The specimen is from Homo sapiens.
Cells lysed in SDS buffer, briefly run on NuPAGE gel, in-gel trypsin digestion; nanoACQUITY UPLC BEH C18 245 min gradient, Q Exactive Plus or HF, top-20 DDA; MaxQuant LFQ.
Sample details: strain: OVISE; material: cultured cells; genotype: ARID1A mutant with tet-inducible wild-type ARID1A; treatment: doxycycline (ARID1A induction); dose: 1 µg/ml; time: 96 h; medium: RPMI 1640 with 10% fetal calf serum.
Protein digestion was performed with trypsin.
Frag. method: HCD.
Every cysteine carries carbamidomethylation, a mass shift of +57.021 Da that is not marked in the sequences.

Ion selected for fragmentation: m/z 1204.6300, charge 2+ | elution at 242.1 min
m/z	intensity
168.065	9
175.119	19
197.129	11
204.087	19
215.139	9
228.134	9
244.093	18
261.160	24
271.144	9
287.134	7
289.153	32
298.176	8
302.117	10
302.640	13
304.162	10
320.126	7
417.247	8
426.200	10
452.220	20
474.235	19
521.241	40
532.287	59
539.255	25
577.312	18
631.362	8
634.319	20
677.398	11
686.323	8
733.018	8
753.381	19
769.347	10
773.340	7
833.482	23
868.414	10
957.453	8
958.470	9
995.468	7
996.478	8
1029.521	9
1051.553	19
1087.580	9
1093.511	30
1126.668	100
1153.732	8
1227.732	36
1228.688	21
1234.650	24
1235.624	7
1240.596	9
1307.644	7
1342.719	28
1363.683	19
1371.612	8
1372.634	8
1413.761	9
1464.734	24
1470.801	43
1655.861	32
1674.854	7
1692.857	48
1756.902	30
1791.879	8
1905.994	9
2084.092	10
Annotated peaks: 175.12 y1; 197.13 internal PV; 215.14 internal IT; 244.09 internal GAD; 261.16 a2; 271.14 b2-H2O; 287.13 y2-NH3; 289.15 b2; 304.16 y2; 417.25 y3; 452.22 b3; 521.24 b4-H2O; 539.26 b4; 634.32 b5-H2O; 677.40 y5; 753.38 b6; 833.48 y7; 995.47 b9; 996.48 b9 isotope; 1051.55 y20-H2O++; 1126.67 y10; 1227.73 y11; 1342.72 y12; 1413.76 y13; 1470.80 y14; 1655.86 y16; 1756.90 y17
Putative peptide: (+42.01)-VFYSITGQGADTPPVGVFIIER, 0.99
PTMs: acetylation on the N-terminus; Molecular formula: C112H170N26O33; Precursor mass error: +1.3 ppm; Intensity explained: 55%; Source protein: Cadherin-1 (CDH1, P12830); Protein positions: 188-209; Taxon: Homo sapiens; Residues the ladder does not order: V1-F2, G7-Q8, P13-V15, G16-V17, F18-I19